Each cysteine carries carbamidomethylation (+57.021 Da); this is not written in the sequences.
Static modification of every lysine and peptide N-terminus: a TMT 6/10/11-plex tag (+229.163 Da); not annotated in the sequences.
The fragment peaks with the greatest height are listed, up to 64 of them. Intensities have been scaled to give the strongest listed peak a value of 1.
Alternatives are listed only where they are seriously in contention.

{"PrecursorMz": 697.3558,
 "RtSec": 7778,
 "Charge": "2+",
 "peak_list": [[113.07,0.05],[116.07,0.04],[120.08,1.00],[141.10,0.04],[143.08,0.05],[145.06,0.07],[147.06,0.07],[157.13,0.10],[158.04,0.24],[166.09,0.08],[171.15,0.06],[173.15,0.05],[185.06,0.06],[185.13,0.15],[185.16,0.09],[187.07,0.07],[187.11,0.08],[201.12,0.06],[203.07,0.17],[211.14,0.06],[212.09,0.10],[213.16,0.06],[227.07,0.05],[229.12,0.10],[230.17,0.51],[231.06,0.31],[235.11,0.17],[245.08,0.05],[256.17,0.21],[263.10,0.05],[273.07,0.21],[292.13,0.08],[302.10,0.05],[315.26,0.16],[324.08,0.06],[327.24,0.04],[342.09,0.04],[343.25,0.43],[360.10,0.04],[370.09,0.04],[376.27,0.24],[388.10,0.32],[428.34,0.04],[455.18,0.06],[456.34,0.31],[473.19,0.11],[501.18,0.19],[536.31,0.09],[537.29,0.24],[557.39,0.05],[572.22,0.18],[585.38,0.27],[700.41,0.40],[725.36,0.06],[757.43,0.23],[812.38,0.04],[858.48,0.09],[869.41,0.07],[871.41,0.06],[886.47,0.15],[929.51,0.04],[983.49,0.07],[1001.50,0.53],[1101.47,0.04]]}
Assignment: LLEDGEDFNL, 99%
Mods: only the fixed ones
Chemical formula: C59[13C]4H97N12[15N]O22
Mass error: -0.4 ppm
Explained intensity: 52%
Taxon: Homo sapiens
Termini: one end was not made by the enzyme
Ion assignments: {"imm F": 120.08, "internal GE": 187.07, "internal ED-18": 227.07, "y2-17": 229.12, "whole tag": 230.17, "internal DF-28": 235.11, "internal ED": 245.08, "internal DF": 263.10, "internal EDG": 302.10, "a1": 315.26, "b1": 343.25, "a2": 428.34, "b2": 456.34, "a3": 557.39, "b3": 585.38, "b4": 700.41, "b5": 757.43, "a6": 858.48, "b6": 886.47, "b7-18": 983.49, "b7": 1001.50}

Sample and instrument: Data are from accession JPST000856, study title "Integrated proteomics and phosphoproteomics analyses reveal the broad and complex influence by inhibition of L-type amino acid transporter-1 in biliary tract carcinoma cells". The sample was obtained from Homo sapiens. Conditions of this sample: strain: HuCCT1; material: biliary tract cancer cells; extract: whole proteome. Proteolysis: trypsin. Recorded on Q Exactive.